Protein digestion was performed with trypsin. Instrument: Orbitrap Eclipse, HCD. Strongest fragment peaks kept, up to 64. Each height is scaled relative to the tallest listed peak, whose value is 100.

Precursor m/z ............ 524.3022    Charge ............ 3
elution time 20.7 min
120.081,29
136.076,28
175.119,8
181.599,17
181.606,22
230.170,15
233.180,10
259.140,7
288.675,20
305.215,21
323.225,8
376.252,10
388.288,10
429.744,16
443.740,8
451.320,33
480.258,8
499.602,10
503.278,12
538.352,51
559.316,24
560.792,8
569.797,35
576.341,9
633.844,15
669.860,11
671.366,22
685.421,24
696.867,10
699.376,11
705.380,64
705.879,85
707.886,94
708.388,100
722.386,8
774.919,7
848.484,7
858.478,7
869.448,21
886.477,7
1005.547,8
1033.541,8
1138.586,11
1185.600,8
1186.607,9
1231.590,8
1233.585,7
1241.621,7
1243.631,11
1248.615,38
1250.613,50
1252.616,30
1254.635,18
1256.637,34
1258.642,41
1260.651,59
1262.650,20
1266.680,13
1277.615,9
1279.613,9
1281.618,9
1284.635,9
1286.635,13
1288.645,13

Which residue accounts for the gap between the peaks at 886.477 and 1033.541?
Subtraction gives 147.064, which matches the residue mass of phenylalanine (F) (147.068).

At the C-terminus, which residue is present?
Lysine (K)

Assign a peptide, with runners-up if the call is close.
[TMTpro]-RDFYFSK[TMTpro], 98%

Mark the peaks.
451.320: y1; 538.352: y2; 685.421: y3; 848.484: y4; 576.341: b2; 288.675: b2(2+); 886.477: b4; 443.740: b4(2+); 1033.541: b5; 560.792: b6(2+); 559.316: b2-17; 869.448: b4-17; 858.478: a4; 1005.547: a5; 120.081: imm F; 136.076: imm Y; 305.215: tag ion

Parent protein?
Microtubule-associated protein RP/EB family member 3 (Mapre3, Q6PER3), residues 223 to 229.

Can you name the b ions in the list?
b2, b4, b5 and b6.

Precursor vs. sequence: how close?
The theoretical m/z is 524.3006, which gives an error of +3.0 ppm.

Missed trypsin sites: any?
The enzyme failed to cut after R1, giving a count of 1.